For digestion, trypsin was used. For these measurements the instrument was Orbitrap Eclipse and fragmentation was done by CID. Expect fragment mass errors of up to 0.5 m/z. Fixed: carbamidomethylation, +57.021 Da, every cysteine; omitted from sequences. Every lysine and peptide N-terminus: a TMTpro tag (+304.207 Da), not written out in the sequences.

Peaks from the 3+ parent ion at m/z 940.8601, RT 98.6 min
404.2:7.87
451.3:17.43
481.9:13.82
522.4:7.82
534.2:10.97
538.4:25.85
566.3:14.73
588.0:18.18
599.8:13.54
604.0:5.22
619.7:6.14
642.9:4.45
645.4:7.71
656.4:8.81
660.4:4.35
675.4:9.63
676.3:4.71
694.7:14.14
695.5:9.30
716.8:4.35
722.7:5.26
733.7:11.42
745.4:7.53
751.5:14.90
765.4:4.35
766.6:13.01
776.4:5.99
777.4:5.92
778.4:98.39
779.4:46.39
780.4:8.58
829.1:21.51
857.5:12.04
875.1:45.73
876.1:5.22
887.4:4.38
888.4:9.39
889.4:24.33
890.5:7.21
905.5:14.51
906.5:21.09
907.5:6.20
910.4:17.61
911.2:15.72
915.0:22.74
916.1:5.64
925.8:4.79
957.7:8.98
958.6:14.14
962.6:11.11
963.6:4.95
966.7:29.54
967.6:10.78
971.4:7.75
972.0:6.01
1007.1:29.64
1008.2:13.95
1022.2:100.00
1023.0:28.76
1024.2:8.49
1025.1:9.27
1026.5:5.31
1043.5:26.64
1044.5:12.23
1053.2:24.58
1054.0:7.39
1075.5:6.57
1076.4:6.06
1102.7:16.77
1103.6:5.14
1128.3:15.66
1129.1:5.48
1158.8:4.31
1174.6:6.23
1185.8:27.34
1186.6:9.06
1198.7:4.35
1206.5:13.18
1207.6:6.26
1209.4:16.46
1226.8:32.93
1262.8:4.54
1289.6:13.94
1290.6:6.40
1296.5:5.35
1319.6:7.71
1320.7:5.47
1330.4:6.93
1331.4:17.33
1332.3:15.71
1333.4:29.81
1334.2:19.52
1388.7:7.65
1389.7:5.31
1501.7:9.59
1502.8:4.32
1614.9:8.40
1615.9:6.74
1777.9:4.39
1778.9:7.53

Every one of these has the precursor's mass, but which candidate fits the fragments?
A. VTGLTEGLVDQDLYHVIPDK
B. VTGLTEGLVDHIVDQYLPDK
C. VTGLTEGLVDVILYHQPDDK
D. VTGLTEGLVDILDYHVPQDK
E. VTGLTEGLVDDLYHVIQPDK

Final answer: C, VTGLTEGLVDVILYHQPDDK.

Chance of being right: 99%
Assignments:
mz,ion
404.2,b1+
451.3,y1+
522.4,y6++
534.2,a3+
566.3,y2+
604.0,y7++
645.4,b10++
660.4,y8++
675.4,b4+
676.3,b4+ isotope
694.7,b11++
751.5,b12++
766.6,y10++
776.4,b5+
778.4,y4+
779.4,y4+ isotope
887.4,b6-H2O+
889.4,b14++ or y5-NH3+
905.5,b6+
906.5,y5+
907.5,y5+ isotope
962.6,b7+
963.6,b7+ isotope
1022.2,b16++
1026.5,y6-NH3+
1043.5,y6+
1044.5,y6+ isotope
1075.5,b8+
1128.3,b18++
1158.8,y18++
1174.6,b9+
1185.8,b19++
1206.5,y7+
1207.6,y7+ isotope
1209.4,y19++
1289.6,b10+
1290.6,b10+ isotope
1319.6,y8+
1320.7,y8+ isotope
1388.7,b11+
1389.7,b11+ isotope
1501.7,b12+
1502.8,b12+ isotope
1614.9,b13+
1615.9,b13+ isotope
1777.9,b14+